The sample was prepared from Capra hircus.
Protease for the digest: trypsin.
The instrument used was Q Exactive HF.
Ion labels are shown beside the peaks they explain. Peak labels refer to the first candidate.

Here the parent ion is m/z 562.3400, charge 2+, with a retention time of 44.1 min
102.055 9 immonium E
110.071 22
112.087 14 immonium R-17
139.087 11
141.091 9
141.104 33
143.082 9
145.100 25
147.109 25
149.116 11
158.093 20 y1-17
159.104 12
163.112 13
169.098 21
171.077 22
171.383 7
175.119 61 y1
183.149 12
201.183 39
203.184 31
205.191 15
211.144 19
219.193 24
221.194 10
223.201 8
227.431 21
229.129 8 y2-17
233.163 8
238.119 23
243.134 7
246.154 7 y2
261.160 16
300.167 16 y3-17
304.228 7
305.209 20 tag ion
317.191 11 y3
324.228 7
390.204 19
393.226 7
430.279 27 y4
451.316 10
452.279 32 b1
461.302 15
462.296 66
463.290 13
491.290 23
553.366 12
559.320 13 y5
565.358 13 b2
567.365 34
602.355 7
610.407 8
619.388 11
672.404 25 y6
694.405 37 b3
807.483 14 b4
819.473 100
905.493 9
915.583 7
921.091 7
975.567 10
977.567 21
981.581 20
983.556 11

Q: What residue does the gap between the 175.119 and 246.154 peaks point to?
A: Gap 71.035: alanine (A), residue mass 71.037.

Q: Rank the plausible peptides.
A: (itraq8)-FIEIAAR (0.99)

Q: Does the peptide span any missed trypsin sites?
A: None.

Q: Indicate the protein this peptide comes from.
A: Heterogeneous nuclear ribonucleoprotein U (HNRNPU, A0A452DR33), residues 547 to 553 (shared; other genes: 1).